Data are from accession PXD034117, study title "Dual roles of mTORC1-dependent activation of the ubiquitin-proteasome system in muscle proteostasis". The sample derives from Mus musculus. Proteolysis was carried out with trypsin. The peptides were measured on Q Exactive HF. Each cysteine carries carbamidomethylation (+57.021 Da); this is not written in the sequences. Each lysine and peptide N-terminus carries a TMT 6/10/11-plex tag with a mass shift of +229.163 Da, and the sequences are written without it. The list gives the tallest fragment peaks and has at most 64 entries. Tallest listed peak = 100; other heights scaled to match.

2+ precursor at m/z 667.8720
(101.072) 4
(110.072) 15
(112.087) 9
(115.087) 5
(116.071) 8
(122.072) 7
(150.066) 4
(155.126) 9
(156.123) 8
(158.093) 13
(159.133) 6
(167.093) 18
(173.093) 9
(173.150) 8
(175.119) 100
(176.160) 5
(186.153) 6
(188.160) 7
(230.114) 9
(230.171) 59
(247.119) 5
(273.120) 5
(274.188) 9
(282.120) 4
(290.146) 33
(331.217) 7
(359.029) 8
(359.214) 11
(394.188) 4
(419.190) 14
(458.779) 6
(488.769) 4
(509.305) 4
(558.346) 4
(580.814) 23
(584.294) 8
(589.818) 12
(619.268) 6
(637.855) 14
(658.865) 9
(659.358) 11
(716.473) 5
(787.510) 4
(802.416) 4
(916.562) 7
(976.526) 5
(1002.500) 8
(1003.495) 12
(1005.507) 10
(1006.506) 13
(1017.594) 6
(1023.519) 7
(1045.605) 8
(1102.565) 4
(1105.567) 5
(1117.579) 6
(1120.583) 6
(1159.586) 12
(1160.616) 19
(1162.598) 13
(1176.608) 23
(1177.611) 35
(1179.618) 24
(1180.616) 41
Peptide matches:
#1 EKAEEDR, near certain, 99%
Mods: only the fixed ones | Theoretical neutral mass: 1333.7243 Da | Mass error: +3.8 ppm | Intensity explained: 47% | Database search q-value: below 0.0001 | Source protein: ATPase inhibitor, mitochondrial (Atp5if1, O35143) | Location: 51-57 | Taxon: Mus musculus
Fragment ions:
m/z 175.12: y1
m/z 230.17: tag ion
m/z 290.15: y2
m/z 580.81: b6++
m/z 1160.62: b6
m/z 419.19: y3
m/z 158.09: y1-NH3
m/z 359.21: b1
m/z 659.36: precursor-NH3++
m/z 658.87: precursor-H2O++
m/z 112.09: imm. R-NH3
m/z 1045.61: b5
m/z 331.22: a1
m/z 916.56: b4
m/z 458.78: b4++
m/z 619.27: y5
m/z 1017.59: a5
m/z 976.53: y6
m/z 716.47: b2
m/z 273.12: y2-NH3
m/z 488.77: y6++
m/z 558.35: int KAE
m/z 787.51: b3